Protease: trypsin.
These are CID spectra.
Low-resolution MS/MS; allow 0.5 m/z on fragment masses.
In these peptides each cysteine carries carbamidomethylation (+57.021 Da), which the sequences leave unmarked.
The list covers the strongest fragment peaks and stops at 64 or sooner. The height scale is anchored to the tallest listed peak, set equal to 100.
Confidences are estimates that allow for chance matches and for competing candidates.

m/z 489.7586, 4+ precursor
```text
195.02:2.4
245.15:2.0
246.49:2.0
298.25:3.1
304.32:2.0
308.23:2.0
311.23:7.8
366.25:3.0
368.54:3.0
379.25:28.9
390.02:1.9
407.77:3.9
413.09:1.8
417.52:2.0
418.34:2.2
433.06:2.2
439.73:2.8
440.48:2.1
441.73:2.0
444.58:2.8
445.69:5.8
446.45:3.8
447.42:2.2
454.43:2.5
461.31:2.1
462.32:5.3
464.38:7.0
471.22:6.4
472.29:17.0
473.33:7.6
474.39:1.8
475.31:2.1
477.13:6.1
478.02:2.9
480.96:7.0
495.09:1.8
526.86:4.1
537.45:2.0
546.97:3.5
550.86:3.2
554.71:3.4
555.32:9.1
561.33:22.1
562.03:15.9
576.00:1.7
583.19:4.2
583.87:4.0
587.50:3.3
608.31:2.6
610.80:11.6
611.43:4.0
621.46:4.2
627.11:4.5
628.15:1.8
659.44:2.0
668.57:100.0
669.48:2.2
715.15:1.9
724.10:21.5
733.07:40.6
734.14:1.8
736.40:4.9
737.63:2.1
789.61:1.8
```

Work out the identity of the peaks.
  561.33 y9²⁺
  610.80 y10²⁺ +V
  668.57 y11²⁺ +D
  733.07 y12²⁺ +E
  379.25 b4
  621.46 b6 +LE
  736.40 b7 +D
  724.10 y12-H2O²⁺

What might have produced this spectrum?
HGIALEDVDQFIDDLKK [near certain]